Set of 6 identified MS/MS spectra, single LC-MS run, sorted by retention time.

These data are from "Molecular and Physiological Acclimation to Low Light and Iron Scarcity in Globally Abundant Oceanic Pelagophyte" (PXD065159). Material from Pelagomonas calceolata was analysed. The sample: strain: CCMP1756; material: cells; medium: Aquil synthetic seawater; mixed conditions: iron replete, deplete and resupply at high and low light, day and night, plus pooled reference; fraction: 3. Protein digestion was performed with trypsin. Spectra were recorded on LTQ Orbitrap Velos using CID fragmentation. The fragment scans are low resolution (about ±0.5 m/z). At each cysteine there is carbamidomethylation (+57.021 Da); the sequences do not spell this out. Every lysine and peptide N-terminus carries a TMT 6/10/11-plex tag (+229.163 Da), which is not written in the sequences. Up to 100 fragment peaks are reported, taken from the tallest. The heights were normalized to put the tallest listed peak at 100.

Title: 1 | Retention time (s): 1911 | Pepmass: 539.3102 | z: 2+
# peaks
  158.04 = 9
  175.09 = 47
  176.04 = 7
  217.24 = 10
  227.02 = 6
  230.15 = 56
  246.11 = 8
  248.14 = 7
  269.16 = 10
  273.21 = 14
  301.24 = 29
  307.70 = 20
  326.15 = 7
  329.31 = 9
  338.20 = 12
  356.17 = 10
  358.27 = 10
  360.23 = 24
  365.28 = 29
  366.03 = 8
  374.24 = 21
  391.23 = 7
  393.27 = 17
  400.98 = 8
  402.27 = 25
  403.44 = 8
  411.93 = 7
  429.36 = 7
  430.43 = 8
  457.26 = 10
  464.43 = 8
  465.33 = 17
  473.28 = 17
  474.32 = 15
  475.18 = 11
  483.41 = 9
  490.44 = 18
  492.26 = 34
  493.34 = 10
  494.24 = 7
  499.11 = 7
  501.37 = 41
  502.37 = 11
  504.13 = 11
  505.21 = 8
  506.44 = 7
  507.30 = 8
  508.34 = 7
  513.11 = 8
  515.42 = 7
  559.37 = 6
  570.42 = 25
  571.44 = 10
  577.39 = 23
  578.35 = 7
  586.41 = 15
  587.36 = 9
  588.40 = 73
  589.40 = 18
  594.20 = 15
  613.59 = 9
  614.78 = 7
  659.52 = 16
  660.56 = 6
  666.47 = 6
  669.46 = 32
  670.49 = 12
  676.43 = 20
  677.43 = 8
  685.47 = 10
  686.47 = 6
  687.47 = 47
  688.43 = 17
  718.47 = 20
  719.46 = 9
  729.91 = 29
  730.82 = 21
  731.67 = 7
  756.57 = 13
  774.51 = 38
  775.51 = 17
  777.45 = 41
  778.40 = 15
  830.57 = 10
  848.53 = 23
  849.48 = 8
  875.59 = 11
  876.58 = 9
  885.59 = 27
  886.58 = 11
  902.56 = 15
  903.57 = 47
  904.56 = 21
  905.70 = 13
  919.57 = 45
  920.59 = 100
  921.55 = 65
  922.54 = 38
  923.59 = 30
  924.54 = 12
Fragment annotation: {"y_1": 175.09, "a_1": 273.21, "b_1": 301.24, "y_3-NH3 or a_2": 374.24, "y_3": 391.23, "b_2": 402.27, "b_2 iso1": 403.44, "a_3 or y_4-NH3": 473.28, "b_3-H2O": 483.41, "y_4": 490.44, "b_3": 501.37, "b_3 iso1": 502.37, "y_5-H2O": 559.37, "b_4-H2O": 570.42, "b_4-H2O iso1": 571.44, "y_5": 577.39, "y_5 iso1": 578.35, "b_4": 588.40, "b_4 iso1": 589.40, "b_5-H2O": 669.46, "b_5-H2O iso1": 670.49, "y_6": 676.43, "y_6 iso1": 677.43, "b_5": 687.47, "b_5 iso1": 688.43, "b_6": 774.51, "b_6 iso1": 775.51, "y_7": 777.45, "y_7 iso1": 778.40, "b_7": 903.57, "b_7 iso1": 904.56}
Rank 1: ATVSVSER - firm
Monoisotopic mass: 1076.6029 Da
Mass error: +2.8 ppm
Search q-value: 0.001
Organism: Pelagomonas calceolata

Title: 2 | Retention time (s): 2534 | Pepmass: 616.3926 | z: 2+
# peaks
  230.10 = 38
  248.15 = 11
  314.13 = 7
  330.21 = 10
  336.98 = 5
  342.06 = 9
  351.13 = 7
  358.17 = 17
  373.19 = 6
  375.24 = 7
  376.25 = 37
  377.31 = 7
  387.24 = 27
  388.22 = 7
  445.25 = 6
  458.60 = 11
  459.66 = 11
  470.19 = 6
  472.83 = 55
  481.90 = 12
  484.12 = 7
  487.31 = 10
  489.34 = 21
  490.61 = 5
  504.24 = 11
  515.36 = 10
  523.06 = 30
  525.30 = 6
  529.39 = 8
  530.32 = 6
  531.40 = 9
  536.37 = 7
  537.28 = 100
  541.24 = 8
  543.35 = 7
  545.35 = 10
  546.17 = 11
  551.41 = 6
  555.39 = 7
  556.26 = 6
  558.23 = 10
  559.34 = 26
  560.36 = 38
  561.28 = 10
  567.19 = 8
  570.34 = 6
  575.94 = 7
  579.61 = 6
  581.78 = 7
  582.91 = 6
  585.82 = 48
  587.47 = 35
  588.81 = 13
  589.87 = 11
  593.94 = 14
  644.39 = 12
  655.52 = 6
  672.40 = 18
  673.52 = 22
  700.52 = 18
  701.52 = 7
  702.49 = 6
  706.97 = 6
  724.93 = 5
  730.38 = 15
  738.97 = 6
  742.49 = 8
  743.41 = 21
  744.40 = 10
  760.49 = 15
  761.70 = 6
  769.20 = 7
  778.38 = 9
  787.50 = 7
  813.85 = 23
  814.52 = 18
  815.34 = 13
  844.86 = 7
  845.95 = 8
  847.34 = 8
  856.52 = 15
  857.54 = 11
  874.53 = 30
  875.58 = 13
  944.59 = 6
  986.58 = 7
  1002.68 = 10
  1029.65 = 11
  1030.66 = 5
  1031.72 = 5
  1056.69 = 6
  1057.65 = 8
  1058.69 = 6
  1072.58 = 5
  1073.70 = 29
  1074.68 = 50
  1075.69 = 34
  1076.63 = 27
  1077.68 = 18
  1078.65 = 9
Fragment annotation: {"a_1": 330.21, "b_1": 358.17, "y_1": 376.25, "y_1 iso1": 377.31, "y_2": 489.34, "b_3-H2O": 541.24, "y_3-NH3": 543.35, "b_3": 559.34, "y_3": 560.36, "y_3 iso1": 561.28, "a_4": 644.39, "b_4": 672.40, "y_4": 673.52, "y_5-H2O": 742.49, "b_5": 743.41, "b_5 iso1": 744.40, "y_5": 760.49, "b_6": 856.52, "y_6": 874.53, "y_6 iso1": 875.58}
Rank 1: QNSIALK - firm
Monoisotopic mass: 1230.7702 Da
Mass error: +0.4 ppm
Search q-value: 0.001
Organism: Pelagomonas calceolata

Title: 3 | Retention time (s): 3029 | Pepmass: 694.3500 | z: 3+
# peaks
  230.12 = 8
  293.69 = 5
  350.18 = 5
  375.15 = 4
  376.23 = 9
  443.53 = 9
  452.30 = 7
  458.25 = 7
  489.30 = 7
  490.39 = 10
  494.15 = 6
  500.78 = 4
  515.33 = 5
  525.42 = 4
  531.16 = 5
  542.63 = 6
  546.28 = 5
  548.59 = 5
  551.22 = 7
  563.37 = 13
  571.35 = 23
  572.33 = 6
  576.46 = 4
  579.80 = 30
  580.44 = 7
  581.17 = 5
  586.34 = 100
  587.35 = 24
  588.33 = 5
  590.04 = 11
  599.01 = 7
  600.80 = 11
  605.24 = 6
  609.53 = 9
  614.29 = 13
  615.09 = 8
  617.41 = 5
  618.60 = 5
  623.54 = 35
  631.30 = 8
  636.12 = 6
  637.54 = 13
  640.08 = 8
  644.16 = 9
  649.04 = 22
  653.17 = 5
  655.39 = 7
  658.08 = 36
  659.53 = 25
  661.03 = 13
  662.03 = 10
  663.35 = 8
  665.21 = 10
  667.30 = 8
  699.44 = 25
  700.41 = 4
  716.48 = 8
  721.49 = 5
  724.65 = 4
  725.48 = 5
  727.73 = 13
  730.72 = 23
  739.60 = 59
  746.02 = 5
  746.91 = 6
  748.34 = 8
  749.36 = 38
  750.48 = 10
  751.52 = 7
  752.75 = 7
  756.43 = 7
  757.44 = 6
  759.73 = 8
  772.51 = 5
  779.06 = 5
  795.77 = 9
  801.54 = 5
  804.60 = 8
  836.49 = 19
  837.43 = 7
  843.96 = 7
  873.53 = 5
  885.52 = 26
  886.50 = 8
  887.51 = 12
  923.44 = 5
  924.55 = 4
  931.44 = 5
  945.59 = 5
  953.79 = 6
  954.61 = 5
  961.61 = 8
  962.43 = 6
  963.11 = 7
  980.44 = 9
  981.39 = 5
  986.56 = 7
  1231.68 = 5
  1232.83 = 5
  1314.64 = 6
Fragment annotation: {"b_2": 458.25, "y_5": 489.30, "b_3": 571.35, "b_3 iso1": 572.33, "b_9++": 579.80, "y_6": 586.34, "y_6 iso1": 587.35, "b_10-H2O++": 614.29, "b_10++": 623.54, "b_11-H2O++": 658.08, "y_13++": 663.35, "b_4": 699.44, "b_4 iso1": 700.41, "b_12-H2O++": 739.60, "b_12++": 748.34, "y_7": 749.36, "y_7 iso1": 750.48, "b_5": 756.43, "y_8": 836.49, "y_8 iso1": 837.43, "b_6": 885.52, "b_6 iso1": 886.50, "y_9": 923.44, "y_10": 980.44, "y_10 iso1": 981.39, "b_7": 986.56, "b_11-H2O": 1314.64}
Rank 1: DLIQGETDGSSYPSGGLR - firm
Monoisotopic mass: 2080.0276 Da
Mass error: +0.3 ppm
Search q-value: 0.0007
Organism: Pelagomonas calceolata

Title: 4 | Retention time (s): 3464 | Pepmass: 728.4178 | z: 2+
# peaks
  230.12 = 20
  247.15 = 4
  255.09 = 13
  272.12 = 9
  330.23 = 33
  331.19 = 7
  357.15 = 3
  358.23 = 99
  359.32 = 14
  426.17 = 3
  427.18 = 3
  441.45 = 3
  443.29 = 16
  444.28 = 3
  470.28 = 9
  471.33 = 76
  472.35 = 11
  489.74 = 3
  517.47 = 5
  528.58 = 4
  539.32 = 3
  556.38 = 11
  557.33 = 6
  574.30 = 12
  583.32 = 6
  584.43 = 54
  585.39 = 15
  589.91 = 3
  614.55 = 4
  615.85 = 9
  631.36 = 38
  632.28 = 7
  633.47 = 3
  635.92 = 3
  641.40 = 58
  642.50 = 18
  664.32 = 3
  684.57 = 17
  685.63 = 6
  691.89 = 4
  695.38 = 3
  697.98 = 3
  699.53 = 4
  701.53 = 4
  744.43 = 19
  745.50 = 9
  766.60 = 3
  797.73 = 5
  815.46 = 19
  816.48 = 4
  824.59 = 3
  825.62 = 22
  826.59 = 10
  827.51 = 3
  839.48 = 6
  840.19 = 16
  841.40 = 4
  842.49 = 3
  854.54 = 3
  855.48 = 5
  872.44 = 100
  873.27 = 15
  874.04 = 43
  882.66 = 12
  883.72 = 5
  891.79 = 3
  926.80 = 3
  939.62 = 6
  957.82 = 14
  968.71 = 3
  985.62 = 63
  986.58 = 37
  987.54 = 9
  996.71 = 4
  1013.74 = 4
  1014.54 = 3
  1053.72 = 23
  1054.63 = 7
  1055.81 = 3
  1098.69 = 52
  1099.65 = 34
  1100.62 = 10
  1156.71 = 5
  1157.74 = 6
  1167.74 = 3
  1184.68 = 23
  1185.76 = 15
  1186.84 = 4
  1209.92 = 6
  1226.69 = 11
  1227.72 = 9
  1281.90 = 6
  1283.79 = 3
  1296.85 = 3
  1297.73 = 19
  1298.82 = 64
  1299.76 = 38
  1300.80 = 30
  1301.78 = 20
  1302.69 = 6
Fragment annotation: {"y_2-NH3": 255.09, "y_2": 272.12, "a_1": 330.23, "b_1": 358.23, "b_1 iso1": 359.32, "y_4-NH3 or a_2": 443.29, "b_2": 471.33, "b_2 iso1": 472.35, "a_3": 556.38, "y_6": 574.30, "b_3": 584.43, "b_3 iso1": 585.39, "y_7": 631.36, "y_7 iso1": 632.28, "b_4": 641.40, "b_4 iso1": 642.50, "a_5": 684.57, "b_5-NH3": 695.38, "y_8": 744.43, "y_8 iso1": 745.50, "y_9": 815.46, "y_9 iso1": 816.48, "b_6": 825.62, "b_6 iso1": 826.59, "y_10-NH3": 855.48, "y_10": 872.44, "y_10 iso1": 873.27, "b_7": 882.66, "b_7 iso1": 883.72, "b_8": 939.62, "y_11": 985.62, "y_11 iso1": 986.58, "b_9": 996.71, "b_10": 1053.72, "b_10 iso1": 1054.63, "y_12": 1098.69, "y_12 iso1": 1099.65, "a_11": 1156.71, "b_11-NH3": 1167.74, "b_11": 1184.68, "b_11 iso1": 1185.76, "b_12": 1281.90}
Rank 1: QLLGALGGGGMPR - firm
Monoisotopic mass: 1454.8231 Da
Mass error: -1.4 ppm
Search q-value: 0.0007
Organism: Pelagomonas calceolata

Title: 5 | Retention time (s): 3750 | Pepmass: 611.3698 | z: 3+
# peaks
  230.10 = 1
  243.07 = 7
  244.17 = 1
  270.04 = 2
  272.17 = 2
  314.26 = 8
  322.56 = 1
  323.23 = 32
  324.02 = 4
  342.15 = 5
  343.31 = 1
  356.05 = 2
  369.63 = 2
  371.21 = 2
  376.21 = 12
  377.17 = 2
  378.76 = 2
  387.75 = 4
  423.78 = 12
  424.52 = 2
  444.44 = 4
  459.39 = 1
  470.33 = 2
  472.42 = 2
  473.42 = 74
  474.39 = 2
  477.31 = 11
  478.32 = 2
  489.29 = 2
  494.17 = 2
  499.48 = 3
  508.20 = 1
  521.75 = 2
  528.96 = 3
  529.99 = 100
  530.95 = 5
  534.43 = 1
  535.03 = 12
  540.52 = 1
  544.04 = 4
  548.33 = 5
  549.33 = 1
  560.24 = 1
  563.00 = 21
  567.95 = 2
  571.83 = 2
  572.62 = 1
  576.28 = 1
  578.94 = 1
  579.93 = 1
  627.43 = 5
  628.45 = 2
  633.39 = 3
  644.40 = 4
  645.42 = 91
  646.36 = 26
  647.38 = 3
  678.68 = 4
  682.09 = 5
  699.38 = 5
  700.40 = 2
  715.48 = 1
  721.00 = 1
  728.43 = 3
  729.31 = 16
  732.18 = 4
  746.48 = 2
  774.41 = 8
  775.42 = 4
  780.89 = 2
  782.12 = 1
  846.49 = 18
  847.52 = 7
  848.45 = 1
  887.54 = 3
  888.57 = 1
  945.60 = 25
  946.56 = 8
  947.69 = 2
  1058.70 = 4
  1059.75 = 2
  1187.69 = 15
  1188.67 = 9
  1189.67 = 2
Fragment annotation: {"y_4++": 323.23, "y_1": 376.21, "y_1 iso1": 377.17, "y_5++": 387.75, "b_6++": 423.78, "y_6++": 444.44, "b_7++": 473.42, "y_2": 477.31, "y_2 iso1": 478.32, "b_3": 499.48, "b_8++": 529.99, "y_3": 548.33, "y_3 iso1": 549.33, "y_4-H2O": 627.43, "y_4": 645.42, "y_4 iso1": 646.36, "b_5": 699.38, "b_5 iso1": 700.40, "b_12++": 729.31, "y_5": 774.41, "y_5 iso1": 775.42, "b_6": 846.49, "b_6 iso1": 847.52, "y_6": 887.54, "y_6 iso1": 888.57, "b_7": 945.60, "b_7 iso1": 946.56, "b_8": 1058.70, "b_8 iso1": 1059.75, "b_9": 1187.69, "b_9 iso1": 1188.67}
Rank 1: VVAEAFVLEPATK - firm
Monoisotopic mass: 1831.0861 Da
Mass error: +0.8 ppm
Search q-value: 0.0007

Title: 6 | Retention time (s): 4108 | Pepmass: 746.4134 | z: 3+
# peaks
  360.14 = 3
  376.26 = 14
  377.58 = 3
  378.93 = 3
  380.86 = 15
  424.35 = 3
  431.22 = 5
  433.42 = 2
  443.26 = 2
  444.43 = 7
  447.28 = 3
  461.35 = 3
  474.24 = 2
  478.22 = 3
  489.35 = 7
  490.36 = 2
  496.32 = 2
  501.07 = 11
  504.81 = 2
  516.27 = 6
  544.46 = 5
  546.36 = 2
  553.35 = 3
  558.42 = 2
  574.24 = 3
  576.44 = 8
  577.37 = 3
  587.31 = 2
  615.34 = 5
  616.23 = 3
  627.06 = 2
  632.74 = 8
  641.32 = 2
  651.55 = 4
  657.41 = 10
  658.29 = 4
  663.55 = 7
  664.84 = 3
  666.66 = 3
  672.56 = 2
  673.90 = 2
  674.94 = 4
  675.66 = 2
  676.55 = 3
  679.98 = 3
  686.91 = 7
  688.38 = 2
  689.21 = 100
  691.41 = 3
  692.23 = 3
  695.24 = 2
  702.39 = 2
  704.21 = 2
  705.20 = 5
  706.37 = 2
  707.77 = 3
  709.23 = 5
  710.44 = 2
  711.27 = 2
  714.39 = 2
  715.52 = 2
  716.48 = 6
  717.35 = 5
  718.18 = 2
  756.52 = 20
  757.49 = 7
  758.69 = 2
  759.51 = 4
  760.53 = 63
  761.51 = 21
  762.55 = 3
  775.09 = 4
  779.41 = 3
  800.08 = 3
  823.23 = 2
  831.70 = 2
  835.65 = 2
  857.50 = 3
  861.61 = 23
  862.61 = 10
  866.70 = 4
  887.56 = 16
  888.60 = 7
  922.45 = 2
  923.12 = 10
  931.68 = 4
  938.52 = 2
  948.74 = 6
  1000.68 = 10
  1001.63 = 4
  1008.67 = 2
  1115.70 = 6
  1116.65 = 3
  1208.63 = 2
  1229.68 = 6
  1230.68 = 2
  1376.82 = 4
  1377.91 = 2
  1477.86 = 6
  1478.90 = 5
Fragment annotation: {"y_1": 376.26, "y_5++": 380.86, "y_2": 489.35, "y_2 iso1": 490.36, "b_8++": 501.07, "b_4": 544.46, "y_3": 576.44, "y_3 iso1": 577.37, "b_5": 657.41, "b_5 iso1": 658.29, "y_4": 663.55, "b_11++": 689.21, "b_6": 756.52, "b_6 iso1": 757.49, "y_5": 760.53, "y_5 iso1": 761.51, "y_6": 861.61, "y_6 iso1": 862.61, "b_7": 887.56, "b_7 iso1": 888.60, "b_8": 1000.68, "b_8 iso1": 1001.63, "y_7": 1008.67, "b_9": 1115.70, "b_9 iso1": 1116.65, "b_10": 1229.68, "b_10 iso1": 1230.68, "b_11": 1376.82, "b_11 iso1": 1377.91, "b_12": 1477.86, "b_12 iso1": 1478.90}
Rank 1: AGADIVMLDNFTPSSLK - firm
Monoisotopic mass: 2236.2179 Da
Mass error: +0.2 ppm
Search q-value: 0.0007
Organism: Pelagomonas calceolata